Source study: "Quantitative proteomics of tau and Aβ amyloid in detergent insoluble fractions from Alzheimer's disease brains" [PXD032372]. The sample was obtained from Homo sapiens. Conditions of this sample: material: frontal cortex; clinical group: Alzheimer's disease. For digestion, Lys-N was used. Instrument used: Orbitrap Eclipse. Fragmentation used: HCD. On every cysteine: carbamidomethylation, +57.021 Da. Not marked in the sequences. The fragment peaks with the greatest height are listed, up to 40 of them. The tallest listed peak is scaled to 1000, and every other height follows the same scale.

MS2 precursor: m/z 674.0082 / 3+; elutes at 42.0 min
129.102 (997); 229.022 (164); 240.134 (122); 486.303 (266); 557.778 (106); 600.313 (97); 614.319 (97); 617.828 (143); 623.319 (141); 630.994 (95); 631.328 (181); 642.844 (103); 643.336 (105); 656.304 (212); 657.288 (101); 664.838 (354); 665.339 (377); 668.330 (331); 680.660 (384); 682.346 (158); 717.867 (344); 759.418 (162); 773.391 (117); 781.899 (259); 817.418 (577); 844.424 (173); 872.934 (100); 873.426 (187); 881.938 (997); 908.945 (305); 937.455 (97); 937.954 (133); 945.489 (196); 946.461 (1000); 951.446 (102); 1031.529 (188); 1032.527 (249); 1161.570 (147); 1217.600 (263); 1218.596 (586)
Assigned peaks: y9²⁺ at 617.828, y10²⁺ +E at 682.346, y11²⁺ +A at 717.867, y12²⁺ +Q at 781.899, y13²⁺ +A at 817.418, y14²⁺ +E at 881.938, y15²⁺ +E at 946.461, y12-NH3²⁺ at 773.391, y14-H2O²⁺ at 872.934, y14-NH3²⁺ at 873.426, y15-H2O²⁺ at 937.455, y15-NH3²⁺ at 937.954, b2-H2O at 240.134, p-NH3³⁺ at 668.330
Candidate sequences:
1. KEEAQAEIEQYRLQRE, probability 0.90
Error: +0.3 ppm
Cleavages seen: 7 of 15
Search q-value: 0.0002
Species: Homo sapiens
Order taken from the database: I8-E16